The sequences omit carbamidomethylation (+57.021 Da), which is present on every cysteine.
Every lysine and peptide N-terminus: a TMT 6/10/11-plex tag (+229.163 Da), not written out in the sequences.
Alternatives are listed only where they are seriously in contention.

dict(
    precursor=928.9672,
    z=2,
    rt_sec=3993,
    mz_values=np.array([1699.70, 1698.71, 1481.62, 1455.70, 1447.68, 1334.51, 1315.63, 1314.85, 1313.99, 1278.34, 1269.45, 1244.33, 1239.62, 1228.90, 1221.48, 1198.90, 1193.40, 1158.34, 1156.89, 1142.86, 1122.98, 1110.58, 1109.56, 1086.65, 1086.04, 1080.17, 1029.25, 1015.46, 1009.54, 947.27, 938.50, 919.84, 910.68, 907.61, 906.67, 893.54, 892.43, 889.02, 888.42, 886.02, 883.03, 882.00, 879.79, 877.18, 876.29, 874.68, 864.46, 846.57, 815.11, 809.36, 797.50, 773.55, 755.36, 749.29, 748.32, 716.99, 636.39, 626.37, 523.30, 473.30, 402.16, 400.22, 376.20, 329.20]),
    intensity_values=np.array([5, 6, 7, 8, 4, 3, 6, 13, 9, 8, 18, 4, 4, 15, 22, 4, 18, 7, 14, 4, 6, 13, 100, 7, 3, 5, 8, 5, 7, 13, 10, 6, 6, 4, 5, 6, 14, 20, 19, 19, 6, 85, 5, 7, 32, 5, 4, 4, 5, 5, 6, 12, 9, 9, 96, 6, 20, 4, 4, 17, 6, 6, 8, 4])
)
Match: GDSSGDPCTDLFK
Chance of being right: 0.90
Error: +9.2 ppm | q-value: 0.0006 | Protein: TP53-regulated inhibitor of apoptosis 1 (TRIAP1, O43715) | Position in protein: 30-42
Annotation: [(376.20, "y1"), (523.30, "y2"), (636.39, "y3"), (1109.56, "y7"), (1455.70, "y11"), (402.16, "b2"), (748.32, "b6"), (1221.48, "b10"), (1334.51, "b11"), (1481.62, "b12"), (1193.40, "a10"), (919.84, "precursor-H2O++"), (749.29, "b6 M+1"), (1110.58, "y7 M+1")]

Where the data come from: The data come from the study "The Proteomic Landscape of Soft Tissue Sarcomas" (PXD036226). The analysed material came from Homo sapiens. Sample conditions: material: formalin-fixed paraffin-embedded tumour tissue; clinical group: soft tissue sarcoma; mixed: 10 sarcoma patient samples plus pooled reference; fraction: high-pH fraction 05. Protein digestion was performed with trypsin. Recorded with CID fragmentation (instrument: Orbitrap Fusion Lumos). Fragment m/z values are accurate only to about 0.5.